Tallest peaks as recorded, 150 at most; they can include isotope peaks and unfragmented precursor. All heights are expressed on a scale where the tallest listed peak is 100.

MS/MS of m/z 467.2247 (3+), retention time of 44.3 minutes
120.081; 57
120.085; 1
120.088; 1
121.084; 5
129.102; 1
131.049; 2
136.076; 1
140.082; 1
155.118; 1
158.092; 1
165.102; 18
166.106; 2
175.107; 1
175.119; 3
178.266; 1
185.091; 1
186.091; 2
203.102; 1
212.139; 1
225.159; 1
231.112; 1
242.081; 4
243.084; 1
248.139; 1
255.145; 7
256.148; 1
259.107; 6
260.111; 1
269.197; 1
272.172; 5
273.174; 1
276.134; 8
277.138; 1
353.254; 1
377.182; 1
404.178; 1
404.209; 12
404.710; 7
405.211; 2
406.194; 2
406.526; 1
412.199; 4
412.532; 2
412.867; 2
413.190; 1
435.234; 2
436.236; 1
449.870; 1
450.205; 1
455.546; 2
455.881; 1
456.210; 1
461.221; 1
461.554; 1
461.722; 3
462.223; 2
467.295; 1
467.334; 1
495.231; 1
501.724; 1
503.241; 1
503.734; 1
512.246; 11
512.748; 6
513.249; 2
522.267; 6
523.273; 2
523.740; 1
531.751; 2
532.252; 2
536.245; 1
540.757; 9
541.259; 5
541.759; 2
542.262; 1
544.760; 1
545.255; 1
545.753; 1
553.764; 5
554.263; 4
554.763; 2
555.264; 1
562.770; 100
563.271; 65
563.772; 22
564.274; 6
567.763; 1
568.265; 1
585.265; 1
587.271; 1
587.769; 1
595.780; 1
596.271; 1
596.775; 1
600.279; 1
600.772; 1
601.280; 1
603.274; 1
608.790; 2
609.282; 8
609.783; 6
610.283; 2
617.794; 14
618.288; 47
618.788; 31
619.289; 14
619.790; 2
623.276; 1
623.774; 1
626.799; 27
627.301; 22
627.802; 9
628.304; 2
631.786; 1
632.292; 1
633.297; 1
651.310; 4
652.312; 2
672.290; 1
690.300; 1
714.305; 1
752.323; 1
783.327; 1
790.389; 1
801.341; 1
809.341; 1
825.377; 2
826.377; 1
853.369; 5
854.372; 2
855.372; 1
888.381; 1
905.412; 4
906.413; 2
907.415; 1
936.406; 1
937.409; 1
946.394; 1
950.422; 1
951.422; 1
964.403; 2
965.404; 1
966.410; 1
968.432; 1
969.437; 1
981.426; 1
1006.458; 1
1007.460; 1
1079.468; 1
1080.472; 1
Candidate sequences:
  FQTTDRESYPR 0.99
Mods: none; Formula: C60H90N18O21; Monoisotopic mass: 1398.6528 Da; Precursor error: -0.4 ppm; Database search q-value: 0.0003; Protein: Condensin complex subunit 1 (YCS4, Q06156); Protein positions: 13-23; Organism: Saccharomyces cerevisiae; Precursor neutral mass: 1398.652 Da; Residues whose order the peaks leave open: none
Fragment ions: {"175.12": "y1 +R", "272.17": "y2 +P", "435.23": "y3 +Y", "522.27": "y4 +S", "651.31": "y5 +E", "404.21": "y6++ +R", "461.72": "y7++ +D", "512.25": "y8++ +T", "562.77": "y9++ +T", "626.80": "y10++ +Q", "276.13": "b2 +FQ", "377.18": "b3 +T", "158.09": "y1-NH3", "255.15": "y2-NH3", "633.30": "y5-H2O", "790.39": "y6-NH3", "905.41": "y7-NH3", "1006.46": "y8-NH3", "503.24": "y8-H2O++", "503.73": "y8-NH3++", "553.76": "y9-H2O++", "617.79": "y10-H2O++", "618.29": "y10-NH3++", "259.11": "b2-NH3", "248.14": "a2", "461.22": "p-H2O+++", "461.55": "p-NH3+++", "175.11": "internal TT-CO", "185.09": "internal TT-H2O", "203.10": "internal TT", "536.25": "internal RESY", "120.08": "Imm-F", "136.08": "Imm-Y", "121.08": "Imm-F M+1", "256.15": "y2-NH3 M+1", "260.11": "b2-NH3 M+1", "273.17": "y2 M+1", "277.14": "b2 M+1", "404.71": "y6++ M+1", "405.21": "y6++ M+2", "436.24": "y3 M+1", "462.22": "y7++ M+1", "512.75": "y8++ M+1", "513.25": "y8++ M+2", "523.27": "y4 M+1", "554.26": "y9-H2O++ M+1", "554.76": "y9-H2O++ M+2", "555.26": "y9-H2O++ M+3", "563.27": "y9++ M+1", "563.77": "y9++ M+2", "564.27": "y9++ M+3", "618.79": "y10-NH3++ M+1", "619.29": "y10-NH3++ M+2", "619.79": "y10-NH3++ M+3", "627.30": "y10++ M+1", "627.80": "y10++ M+2", "628.30": "y10++ M+3", "652.31": "y5 M+1", "906.41": "y7-NH3 M+1", "907.42": "y7-NH3 M+2", "1007.46": "y8-NH3 M+1"}

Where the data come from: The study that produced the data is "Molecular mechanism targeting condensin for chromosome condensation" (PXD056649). Biological source: Saccharomyces cerevisiae. The sample: material: recombinant full-length Sgo1 with condensin holo-complex; treatment: BS3 crosslinking; extract: gel band, GluC then trypsin digest. Digestion protease: trypsin. Spectra were acquired on Orbitrap Fusion Lumos.